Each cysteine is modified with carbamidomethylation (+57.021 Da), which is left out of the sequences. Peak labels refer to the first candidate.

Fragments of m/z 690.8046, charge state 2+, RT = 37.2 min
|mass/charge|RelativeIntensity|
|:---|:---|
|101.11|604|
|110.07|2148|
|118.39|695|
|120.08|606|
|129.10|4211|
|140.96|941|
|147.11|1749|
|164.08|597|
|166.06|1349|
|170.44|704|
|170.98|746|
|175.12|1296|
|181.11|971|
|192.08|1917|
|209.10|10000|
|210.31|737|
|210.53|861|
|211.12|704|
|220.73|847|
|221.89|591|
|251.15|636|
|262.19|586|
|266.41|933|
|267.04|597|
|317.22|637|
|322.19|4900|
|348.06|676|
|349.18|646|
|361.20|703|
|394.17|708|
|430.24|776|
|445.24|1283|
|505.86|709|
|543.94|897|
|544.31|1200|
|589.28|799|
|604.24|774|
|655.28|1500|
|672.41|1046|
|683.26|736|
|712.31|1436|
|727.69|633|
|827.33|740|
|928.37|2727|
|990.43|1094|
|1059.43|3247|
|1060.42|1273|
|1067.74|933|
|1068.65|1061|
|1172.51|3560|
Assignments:
  147.11 y1
  394.17 y3
  655.28 y5
  712.31 y6
  827.33 y7
  928.37 y8
  1059.43 y9
  1172.51 y10
  209.10 b2
  322.19 b3
  129.10 y1-H2O
  181.11 a2
  251.15 internal HI
  101.11 immonium K
  110.07 immonium H
  120.08 immonium F
Proposed peptides: {"AHIMTDGFNSCK": "very high"}
Explained intensity: 57%
Bond coverage: 8 of 11
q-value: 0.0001
Taxon: Marchantia polymorpha
Observed mass: 1379.595 Da
Order taken from the database: A1-H2, F8-N9, S10-C11

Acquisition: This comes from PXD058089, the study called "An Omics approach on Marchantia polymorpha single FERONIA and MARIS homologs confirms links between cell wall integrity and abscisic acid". Species: Marchantia polymorpha. Sample conditions: run type: fraction series; material: thallus with rhizoids; pooled conditions: Tak-1, Tak-2, Mpfer-1, Mpmri-1; extract: strong cation exchange fractionation; fraction: SCX fraction 8. Digestion: trypsin. MS2 spectra: HCD, acquired on Q Exactive Plus.